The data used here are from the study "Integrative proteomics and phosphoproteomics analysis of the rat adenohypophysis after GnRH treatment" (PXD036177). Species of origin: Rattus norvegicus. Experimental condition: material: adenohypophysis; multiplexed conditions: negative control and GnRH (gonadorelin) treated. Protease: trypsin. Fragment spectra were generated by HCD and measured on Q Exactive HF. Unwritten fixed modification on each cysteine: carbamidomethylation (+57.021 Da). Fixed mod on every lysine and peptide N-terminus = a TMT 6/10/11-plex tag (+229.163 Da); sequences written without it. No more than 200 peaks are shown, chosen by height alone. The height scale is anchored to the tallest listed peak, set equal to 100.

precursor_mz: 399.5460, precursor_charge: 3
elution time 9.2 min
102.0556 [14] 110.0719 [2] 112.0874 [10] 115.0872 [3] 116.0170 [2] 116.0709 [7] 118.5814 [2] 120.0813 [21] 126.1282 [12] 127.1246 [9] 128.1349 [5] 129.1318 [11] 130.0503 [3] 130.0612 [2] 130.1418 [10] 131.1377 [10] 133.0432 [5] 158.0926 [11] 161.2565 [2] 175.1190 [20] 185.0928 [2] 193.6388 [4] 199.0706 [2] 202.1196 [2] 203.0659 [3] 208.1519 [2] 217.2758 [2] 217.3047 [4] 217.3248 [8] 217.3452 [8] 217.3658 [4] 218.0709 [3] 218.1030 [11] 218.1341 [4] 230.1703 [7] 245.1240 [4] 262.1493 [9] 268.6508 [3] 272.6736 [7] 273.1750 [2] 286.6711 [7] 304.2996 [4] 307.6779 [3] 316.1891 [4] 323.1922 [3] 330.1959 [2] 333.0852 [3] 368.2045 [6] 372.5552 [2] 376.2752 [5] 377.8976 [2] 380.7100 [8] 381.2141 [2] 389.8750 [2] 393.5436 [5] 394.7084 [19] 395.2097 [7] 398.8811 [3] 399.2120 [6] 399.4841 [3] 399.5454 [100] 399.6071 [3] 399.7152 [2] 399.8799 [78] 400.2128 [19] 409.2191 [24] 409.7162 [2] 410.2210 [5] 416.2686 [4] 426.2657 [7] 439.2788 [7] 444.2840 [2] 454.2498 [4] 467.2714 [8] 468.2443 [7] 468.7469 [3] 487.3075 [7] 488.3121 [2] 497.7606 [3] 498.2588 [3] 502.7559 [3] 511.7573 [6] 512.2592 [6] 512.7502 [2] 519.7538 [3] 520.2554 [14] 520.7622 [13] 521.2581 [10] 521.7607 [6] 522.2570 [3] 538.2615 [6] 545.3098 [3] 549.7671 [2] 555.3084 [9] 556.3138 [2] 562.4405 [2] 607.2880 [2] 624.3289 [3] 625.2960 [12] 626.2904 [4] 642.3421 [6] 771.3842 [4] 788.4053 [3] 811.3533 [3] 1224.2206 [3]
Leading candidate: RGESEFSR (confidence 0.99)
Chemical formula: C47[13C]4H82N15[15N]O17; Share of listed intensity explained: 68%; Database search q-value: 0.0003; Protein: DNA repair protein SWI5 homolog (Swi5, A0A8L2QIG3); Location: 21-28; Order not fixed by the main ion series: G2-E3
Labelled peaks: imm(E) = 102.0556, imm(R-NH3) = 112.0874, imm(F) = 120.0813, tag reporter = 126.1282, tag reporter = 127.1246, tag reporter = 128.1349, tag reporter = 129.1318, tag reporter = 130.1418, tag reporter = 131.1377, y1-NH3 = 158.0926, y1 = 175.1190, b1^2 = 193.6388, tag ion = 230.1703, y2-NH3 = 245.1240, y2 = 262.1493, b3^2 = 286.6711, precursor-H2O^3 = 393.5436, b5^2 = 394.7084, b5^2 iso1 = 395.2097, precursor^3 = 399.5454, precursor^3 iso1 = 399.8799, precursor^3 iso2 = 400.2128, y3 = 409.2191, y3 iso1 = 410.2210, b2-NH3 = 426.2657, b6^2 = 468.2443, b6^2 iso1 = 468.7469, b7-H2O^2 = 502.7559, b7^2 = 511.7573, b7^2 iso1 = 512.2592, y4-H2O = 520.2554, y4-H2O iso1 = 521.2581, y4-H2O iso2 = 522.2570, y4 = 538.2615, b3-NH3 = 555.3084, b3-NH3 iso1 = 556.3138, y5-H2O = 607.2880, y5 = 625.2960, b4-NH3 = 642.3421, b5-NH3 = 771.3842, b5 = 788.4053, y7 = 811.3533